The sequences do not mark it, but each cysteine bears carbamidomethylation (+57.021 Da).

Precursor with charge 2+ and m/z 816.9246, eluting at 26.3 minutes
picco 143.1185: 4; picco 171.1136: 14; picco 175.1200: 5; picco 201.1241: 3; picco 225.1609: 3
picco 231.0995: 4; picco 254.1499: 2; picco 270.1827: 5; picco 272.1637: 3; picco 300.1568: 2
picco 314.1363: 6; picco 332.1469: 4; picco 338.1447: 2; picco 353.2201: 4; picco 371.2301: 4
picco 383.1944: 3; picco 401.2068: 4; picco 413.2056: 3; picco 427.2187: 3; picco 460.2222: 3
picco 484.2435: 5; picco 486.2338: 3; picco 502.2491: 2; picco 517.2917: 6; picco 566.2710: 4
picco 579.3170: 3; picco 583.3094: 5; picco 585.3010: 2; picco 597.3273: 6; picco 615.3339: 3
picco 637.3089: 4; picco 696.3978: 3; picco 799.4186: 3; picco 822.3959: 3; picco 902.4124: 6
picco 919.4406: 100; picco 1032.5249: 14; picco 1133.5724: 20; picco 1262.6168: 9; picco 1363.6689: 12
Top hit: VAVTETLPNAAYNNR
P(correct): 99%
Modifications: none
Formula: C70H113N21O24
Calculated mass: 1631.8267 Da
Mass error: +4.8 ppm
Bond coverage: 10 of 14
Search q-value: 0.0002
Source protein: Olfactomedin 4 (OLFM4, F7DPZ6)
Observed mass: 1631.835 Da
Annotation: 175.1200 (y1), 566.2710 (y4), 637.3089 (y5), 822.3959 (y7), 919.4406 (y8), 460.2222 (y8 2+), 1032.5249 (y9), 1133.5724 (y10), 1262.6168 (y11), 1363.6689 (y12), 171.1136 (b2), 270.1827 (b3), 371.2301 (b4), 902.4124 (y8-NH3), 353.2201 (b4-H2O), 583.3094 (b6-H2O), 696.3978 (b7-H2O), 143.1185 (a2), 201.1241 (int(VT)), 231.0995 (int(TE)), 254.1499 (int(AVT-H2O)), 272.1637 (int(AVT)), 314.1363 (int(TET-H2O)), 332.1469 (int(TET)), 401.2068 (int(AVTE))

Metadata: The sample originates from Equus caballus. Conditions of this sample: material: airway mucus from bronchoalveolar lavage fluid; extract: Alcian Blue precipitated mucus pellet, FASP tryptic digest. Digest: trypsin. Instrument and fragmentation method: Q Exactive HF, HCD.